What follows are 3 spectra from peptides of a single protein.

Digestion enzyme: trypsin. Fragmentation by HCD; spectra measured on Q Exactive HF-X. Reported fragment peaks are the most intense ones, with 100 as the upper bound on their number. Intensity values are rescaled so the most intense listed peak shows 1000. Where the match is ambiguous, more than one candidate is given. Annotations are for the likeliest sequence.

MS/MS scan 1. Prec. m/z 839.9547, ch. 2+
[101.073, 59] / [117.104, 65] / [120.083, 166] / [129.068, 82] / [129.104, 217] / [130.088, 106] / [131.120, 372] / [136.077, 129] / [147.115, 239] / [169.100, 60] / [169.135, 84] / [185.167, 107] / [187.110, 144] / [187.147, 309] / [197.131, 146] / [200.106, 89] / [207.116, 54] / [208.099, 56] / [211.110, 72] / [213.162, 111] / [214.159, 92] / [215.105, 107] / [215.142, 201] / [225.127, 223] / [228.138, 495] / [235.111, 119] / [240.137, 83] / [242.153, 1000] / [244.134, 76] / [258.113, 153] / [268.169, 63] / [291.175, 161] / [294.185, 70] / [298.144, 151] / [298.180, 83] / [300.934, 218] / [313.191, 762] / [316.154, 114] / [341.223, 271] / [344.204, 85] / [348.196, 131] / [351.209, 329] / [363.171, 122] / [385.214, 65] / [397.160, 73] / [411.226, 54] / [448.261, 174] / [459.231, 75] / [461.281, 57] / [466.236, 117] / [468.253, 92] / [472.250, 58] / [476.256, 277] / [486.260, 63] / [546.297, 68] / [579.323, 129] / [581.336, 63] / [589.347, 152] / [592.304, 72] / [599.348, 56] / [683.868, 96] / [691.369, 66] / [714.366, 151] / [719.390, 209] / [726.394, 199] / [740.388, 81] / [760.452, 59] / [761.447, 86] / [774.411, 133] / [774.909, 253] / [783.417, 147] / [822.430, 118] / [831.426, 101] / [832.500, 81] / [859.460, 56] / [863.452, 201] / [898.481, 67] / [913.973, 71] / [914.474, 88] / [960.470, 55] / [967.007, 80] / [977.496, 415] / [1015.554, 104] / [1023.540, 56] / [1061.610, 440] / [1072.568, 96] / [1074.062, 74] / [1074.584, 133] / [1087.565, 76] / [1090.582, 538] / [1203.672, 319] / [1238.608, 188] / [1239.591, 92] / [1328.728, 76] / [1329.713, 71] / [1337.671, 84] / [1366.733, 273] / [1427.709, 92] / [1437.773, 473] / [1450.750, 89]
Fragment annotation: 147.115 [y1 +K]; 294.185 [y2 +F]; 351.209 [y3 +G]; 466.236 [y4 +D]; 579.323 [y5 +L]; 726.394 [y6 +F]; 863.452 [y7 +H]; 977.496 [y8 +N]; 1090.582 [y9 +I]; 1203.672 [y10 +I]; 1366.733 [y11 +Y]; 683.868 [y11^2]; 1437.773 [y12 +A]; 719.390 [y12^2]; 783.417 [y13^2 +Q]; 242.153 [b2 +IQ]; 313.191 [b3 +A]; 476.256 [b4 +Y]; 589.347 [b5 +I]; 1328.728 [b11]; 129.104 [y1-H2O]; 130.088 [y1-NH3]; 960.470 [y8-NH3]; 1072.568 [y9-H2O]; 774.411 [y13-H2O^2]; 774.909 [y13-NH3^2]; 225.127 [b2-NH3]; 459.231 [b4-NH3]; 214.159 [a2]; 448.261 [a4]; 200.106 [int QA]; 207.116 [int AY-CO]; 228.138 [int IN]; 235.111 [int AY]; 341.223 [int IIN]; 348.196 [int AYI]; 363.171 [int QAY]; 461.281 [int AYII]; 101.073 [immonium Q]; 120.083 [immonium F]; 136.077 [immonium Y]
Best candidate: IQAYIINHFLDGFK - 0.90

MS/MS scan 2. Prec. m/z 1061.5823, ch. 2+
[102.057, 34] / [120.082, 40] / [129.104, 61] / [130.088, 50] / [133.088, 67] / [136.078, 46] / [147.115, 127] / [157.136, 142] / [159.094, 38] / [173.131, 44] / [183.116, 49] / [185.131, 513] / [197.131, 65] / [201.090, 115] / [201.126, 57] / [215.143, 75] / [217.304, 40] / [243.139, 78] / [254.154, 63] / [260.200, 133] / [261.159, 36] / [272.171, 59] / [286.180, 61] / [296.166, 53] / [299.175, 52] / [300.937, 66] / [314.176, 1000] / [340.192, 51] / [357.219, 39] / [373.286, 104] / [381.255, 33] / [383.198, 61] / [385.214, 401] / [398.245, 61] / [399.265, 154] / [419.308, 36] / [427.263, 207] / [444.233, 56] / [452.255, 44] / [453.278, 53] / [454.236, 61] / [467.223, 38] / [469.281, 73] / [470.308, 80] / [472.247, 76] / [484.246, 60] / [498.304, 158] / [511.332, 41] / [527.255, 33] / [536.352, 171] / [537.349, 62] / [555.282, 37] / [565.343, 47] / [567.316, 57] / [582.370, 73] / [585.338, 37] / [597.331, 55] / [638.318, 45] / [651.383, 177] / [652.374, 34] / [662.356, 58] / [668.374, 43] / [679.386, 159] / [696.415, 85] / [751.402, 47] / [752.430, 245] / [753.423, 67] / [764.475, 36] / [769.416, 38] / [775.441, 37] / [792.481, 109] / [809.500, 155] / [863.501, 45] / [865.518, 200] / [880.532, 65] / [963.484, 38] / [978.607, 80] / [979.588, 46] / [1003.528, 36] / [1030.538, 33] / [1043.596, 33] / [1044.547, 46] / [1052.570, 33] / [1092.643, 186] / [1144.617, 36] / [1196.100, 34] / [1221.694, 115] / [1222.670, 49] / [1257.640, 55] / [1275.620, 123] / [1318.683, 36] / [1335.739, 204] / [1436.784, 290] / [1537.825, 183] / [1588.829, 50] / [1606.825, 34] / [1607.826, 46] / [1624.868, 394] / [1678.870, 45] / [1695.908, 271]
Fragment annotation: 147.115 [y1 +K]; 260.200 [y2 +L]; 373.286 [y3 +L]; 536.352 [y4 +Y]; 651.383 [y5 +D]; 752.430 [y6 +T]; 865.518 [y7 +L]; 978.607 [y8 +L]; 1092.643 [y9 +N]; 1221.694 [y10 +E]; 1335.739 [y11 +N]; 668.374 [y11^2]; 1436.784 [y12 +T]; 1537.825 [y13 +T]; 769.416 [y13^2]; 1624.868 [y14 +S]; 1695.908 [y15 +A]; 185.131 [b2 +LA]; 314.176 [b3 +E]; 427.263 [b4 +I]; 498.304 [b5 +A]; 585.338 [b6 +S]; 1257.640 [b12]; 129.104 [y1-H2O]; 130.088 [y1-NH3]; 1607.826 [y14-NH3]; 1678.870 [y15-NH3]; 296.166 [b3-H2O]; 567.316 [b6-H2O]; 157.136 [a2]; 286.180 [a3]; 399.265 [a4]; 470.308 [a5]; 1052.570 [p-H2O^2]; 197.131 [int LT-H2O]; 201.090 [int AE]; 215.143 [int LT]; 243.139 [int EI]; 385.214 [int AEIA]; 102.057 [immonium E]; 136.078 [immonium Y]
Best candidate: LAEIASTTNENLLTDYLLK - 0.99

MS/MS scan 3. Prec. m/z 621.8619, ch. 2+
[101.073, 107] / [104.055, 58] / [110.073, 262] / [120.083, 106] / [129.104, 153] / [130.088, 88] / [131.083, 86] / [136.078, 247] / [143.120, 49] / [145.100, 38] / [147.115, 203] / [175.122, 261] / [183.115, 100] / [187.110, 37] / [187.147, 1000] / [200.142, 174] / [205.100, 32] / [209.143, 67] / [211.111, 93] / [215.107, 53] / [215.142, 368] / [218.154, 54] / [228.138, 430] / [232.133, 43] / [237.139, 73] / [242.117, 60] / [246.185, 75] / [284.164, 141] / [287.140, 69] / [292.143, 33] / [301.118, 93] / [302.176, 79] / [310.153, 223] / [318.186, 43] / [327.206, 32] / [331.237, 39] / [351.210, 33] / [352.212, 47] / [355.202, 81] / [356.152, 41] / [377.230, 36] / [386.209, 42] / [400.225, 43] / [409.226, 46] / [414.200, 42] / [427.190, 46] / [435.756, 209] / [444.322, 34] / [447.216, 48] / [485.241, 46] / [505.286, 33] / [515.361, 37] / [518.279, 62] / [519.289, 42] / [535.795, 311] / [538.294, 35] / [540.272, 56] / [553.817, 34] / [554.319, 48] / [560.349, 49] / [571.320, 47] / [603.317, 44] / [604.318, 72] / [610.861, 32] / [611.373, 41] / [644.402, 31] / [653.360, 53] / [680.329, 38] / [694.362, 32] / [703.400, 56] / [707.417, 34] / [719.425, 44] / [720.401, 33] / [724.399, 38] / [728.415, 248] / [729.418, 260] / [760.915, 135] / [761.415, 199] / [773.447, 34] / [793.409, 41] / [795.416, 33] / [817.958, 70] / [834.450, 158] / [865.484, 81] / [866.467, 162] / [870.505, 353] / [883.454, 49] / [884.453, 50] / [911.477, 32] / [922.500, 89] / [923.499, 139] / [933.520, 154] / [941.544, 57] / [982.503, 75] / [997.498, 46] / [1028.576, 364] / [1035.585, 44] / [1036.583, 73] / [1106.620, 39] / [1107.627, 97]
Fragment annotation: 147.115 [y1 +K]; 218.154 [y2 +A]; 331.237 [y3 +L]; 444.322 [y4 +L]; 515.361 [y5 +A]; 644.402 [y6 +E]; 773.447 [y7 +E]; 870.505 [y8 +P]; 435.756 [y8^2]; 941.544 [y9 +A]; 1028.576 [y10 +S]; 215.142 [b2 +TL]; 302.176 [b3 +S]; 129.104 [y1-H2O]; 130.088 [y1-NH3]; 200.142 [y2-H2O]; 284.164 [b3-H2O]; 355.202 [b4-H2O]; 187.147 [a2]; 356.152 [int PEE]; 427.190 [int APEE]; 540.272 [int PEEAL]; 653.360 [int PEEALL]
Best candidate: TLSAPEEALLAK - 0.99

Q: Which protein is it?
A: Oligopeptidase F (pepF, A0A1D2KUE0, Brochothrix thermosphacta).

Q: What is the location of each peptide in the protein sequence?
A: TLSAPEEALLAK (151-162), LAEIASTTNENLLTDYLLK (417-435), IQAYIINHFLDGFK (442-455).

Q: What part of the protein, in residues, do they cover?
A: Out of 602 residues, 45; that is 7%.